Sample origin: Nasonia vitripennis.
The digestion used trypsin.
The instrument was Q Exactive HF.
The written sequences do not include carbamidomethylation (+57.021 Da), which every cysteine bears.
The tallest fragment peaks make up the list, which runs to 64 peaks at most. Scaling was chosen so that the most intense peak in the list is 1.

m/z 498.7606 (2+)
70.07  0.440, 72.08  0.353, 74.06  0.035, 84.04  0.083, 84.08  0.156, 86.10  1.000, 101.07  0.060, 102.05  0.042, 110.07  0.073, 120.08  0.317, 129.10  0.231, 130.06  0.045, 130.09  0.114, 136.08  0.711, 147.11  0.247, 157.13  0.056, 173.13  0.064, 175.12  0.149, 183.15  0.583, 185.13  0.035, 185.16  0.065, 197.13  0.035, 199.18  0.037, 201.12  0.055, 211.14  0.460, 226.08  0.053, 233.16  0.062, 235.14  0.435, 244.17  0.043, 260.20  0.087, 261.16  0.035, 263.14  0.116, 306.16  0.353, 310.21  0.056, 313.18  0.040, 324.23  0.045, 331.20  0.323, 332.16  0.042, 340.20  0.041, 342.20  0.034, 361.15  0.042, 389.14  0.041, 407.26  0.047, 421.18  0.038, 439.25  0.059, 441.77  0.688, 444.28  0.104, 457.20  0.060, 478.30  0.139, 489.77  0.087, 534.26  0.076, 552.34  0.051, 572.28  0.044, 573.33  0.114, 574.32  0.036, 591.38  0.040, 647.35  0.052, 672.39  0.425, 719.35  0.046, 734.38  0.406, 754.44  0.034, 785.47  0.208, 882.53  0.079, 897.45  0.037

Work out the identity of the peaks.
y1 +R at 175.12; y2 +M at 306.16; y3 +D at 421.18; y4 +I at 534.26; y5 +I at 647.35; y6 +S at 734.38; y7 +Y at 897.45; b2 +VY at 263.14; b3-H2O at 332.16; a2 at 235.14; internal IID at 342.20; imm V at 72.08; imm L/I at 86.10; imm Y at 136.08

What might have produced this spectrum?
VYSIIDMR
Confidence: very strong, 99%
Probable second peptide in the scan: LPIVELPSK (2+), giving y1 at 147.11; b2 at 211.14; b3 at 324.23; y3 at 331.20; y4 at 444.28; b5 at 552.34; y6 at 672.39; y7 at 785.47; y8 at 882.53